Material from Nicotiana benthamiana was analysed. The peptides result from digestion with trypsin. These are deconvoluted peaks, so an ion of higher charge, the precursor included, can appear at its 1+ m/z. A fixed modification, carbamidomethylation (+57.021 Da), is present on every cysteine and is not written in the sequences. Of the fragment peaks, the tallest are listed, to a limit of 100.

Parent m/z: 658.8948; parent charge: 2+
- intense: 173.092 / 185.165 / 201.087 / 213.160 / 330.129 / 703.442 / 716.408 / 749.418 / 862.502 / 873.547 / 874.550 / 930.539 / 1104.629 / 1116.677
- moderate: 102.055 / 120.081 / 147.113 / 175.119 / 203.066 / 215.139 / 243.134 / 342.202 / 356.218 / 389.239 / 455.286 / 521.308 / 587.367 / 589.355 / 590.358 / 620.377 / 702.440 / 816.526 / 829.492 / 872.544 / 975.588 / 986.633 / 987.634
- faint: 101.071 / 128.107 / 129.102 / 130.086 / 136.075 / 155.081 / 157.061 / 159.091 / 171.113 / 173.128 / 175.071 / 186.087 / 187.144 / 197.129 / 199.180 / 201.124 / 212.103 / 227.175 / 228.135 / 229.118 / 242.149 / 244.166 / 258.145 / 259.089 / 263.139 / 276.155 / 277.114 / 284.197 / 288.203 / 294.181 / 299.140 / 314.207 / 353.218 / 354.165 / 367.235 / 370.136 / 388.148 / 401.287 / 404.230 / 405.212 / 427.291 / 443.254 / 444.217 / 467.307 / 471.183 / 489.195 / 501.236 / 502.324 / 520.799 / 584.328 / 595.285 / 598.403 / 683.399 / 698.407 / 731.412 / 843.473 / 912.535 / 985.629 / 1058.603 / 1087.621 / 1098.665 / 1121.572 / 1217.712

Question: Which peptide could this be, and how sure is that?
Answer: VLELLEVVQFK, probability 99%

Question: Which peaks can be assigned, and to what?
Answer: {"147.113": "y1", "294.181": "y2", "521.308": "y4", "620.377": "y5", "749.418": "y6", "862.502": "y7", "975.588": "y8", "1104.629": "y9", "1217.712": "y10", "213.160": "b2", "342.202": "b3", "455.286": "b4", "129.102": "y1-H2O", "130.086": "y1-NH3", "404.230": "y3-H2O", "405.212": "y3-NH3", "731.412": "y6-H2O", "185.165": "a2", "314.207": "a3", "427.291": "a4", "356.218": "int LEL", "101.071": "Imm-Q", "102.055": "Imm-E", "120.081": "Imm-F"}

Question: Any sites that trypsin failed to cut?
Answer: Missed cleavages: none.

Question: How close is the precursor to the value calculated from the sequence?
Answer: m/z calculated: 658.8948. Resulting error: -0.1 ppm.

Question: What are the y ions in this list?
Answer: y1, y2, y4, y5, y6, y7, y8, y9 and y10.